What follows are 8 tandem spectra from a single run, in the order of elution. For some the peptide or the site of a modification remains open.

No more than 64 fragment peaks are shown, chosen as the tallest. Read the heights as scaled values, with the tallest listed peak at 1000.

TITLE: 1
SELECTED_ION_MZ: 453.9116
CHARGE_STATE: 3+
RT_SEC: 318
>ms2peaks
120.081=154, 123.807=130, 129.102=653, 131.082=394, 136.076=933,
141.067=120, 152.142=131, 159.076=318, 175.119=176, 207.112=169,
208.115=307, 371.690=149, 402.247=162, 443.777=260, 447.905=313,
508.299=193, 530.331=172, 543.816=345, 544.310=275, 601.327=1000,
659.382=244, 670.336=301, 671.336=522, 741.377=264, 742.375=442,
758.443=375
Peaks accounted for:
131.082,a2
141.067,b2-H2O
159.076,b2
175.119,y1
402.247,y3
443.777,y7++
447.905,precursor-H2O+++
508.299,y8++
543.816,y9++
601.327,y10++
659.382,y5
758.443,y6
Assignment: GTDAEKVEKINR (0.99)

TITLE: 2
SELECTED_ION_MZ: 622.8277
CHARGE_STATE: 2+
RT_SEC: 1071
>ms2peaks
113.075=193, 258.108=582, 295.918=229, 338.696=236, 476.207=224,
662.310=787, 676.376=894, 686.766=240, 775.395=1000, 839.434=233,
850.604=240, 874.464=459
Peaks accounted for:
258.108,b3
662.310,y6
775.395,y7
874.464,y8
Assignment: GEALVISTPDSR (0.90)

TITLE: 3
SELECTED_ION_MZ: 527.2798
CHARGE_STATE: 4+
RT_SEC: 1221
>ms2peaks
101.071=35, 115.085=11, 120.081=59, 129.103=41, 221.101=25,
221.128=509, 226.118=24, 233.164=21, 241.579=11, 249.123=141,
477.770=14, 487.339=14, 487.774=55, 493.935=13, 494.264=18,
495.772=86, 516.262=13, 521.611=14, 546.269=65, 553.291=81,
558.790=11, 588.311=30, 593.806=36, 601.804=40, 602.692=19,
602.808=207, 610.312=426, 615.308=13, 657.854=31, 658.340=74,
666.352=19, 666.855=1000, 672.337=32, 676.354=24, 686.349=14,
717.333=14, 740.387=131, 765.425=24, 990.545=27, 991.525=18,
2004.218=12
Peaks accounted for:
101.071,Q immonium
120.081,F immonium
129.103,y1-H2O
249.123,a2
495.772,y8++
558.790,b10++
588.311,y10++
615.308,b5-H2O
666.352,y5
686.349,b6-H2O
765.425,y6
990.545,y8
Assignment: EFKVEANIGQPQVAYREK (0.60); or something unlisted (0.40)

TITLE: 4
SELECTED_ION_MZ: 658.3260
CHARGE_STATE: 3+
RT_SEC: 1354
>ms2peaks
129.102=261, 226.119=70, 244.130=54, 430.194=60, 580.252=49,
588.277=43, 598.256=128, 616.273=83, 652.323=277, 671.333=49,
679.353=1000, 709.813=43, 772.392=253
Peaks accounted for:
244.130,int(DK)
430.194,b4
588.277,a5
598.256,b5-H2O
616.273,b5
652.323,precursor-H2O+++
679.353,y12++
772.392,y13++
Assignment: EGDKWPNIESANVAMRR (0.60); or something unlisted (0.40)

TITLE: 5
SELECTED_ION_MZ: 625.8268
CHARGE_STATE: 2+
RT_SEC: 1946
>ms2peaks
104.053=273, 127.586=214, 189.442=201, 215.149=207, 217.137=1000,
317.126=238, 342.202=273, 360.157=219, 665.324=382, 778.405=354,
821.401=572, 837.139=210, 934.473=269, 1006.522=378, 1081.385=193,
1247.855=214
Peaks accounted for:
104.053,M immonium
217.137,a2
342.202,int(LDL)
360.157,b3
665.324,y5
778.405,y6
1006.522,y8
Assignment: MLDLLFQENK (0.90)

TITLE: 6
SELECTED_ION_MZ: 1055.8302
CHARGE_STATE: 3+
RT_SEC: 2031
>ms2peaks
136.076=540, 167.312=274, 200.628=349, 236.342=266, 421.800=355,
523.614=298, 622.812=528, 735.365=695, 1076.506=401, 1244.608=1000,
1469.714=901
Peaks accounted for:
136.076,Y immonium
622.812,y12++
735.365,y15++
1076.506,y10
1244.608,y12
1469.714,y15
Assignment: GGFGGQIATSWEVENYPGAPADTTGPSLTER (0.60); or something unlisted (0.40)

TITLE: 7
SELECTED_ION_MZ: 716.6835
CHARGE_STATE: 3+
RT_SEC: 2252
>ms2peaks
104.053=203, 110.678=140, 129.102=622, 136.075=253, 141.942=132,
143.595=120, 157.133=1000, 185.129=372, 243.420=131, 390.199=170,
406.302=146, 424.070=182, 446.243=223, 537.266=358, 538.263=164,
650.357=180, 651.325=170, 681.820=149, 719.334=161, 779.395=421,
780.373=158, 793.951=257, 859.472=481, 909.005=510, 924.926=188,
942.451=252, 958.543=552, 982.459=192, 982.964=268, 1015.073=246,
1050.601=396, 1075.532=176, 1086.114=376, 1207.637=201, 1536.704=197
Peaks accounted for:
104.053,M immonium
129.102,y1-H2O
136.075,Y immonium
157.133,a2
185.129,b2
390.199,y3
537.266,y4
650.357,y5
779.395,y6
942.451,y7
982.459,y16++
982.964,y16++ iso1
1075.532,b10
Assignment: AIDALKYGDQMYEIFNEK (0.90)

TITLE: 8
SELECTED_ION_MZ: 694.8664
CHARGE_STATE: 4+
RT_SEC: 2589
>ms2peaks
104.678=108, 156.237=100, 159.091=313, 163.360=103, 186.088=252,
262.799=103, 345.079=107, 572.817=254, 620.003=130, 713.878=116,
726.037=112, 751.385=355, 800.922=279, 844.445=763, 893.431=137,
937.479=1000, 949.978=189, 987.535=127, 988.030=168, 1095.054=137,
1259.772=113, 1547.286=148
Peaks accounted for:
159.091,W immonium
572.817,y10++
751.385,y13++
800.922,y14++
844.445,y15++
937.479,y16++
Assignment: GGTFLLNTVWSVDELGERLPASMKR (0.60); or something unlisted (0.40)

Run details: This sample is of Eubacterium maltosivorans origin. Recorded for this sample: material: cells; medium: basal medium with 2.5 g/L peptone and 2.5 g/L yeast extract; time: late exponential phase. The digesting enzyme was trypsin. Spectra were acquired by HCD fragmentation; the instrument was Orbitrap Exploris 480.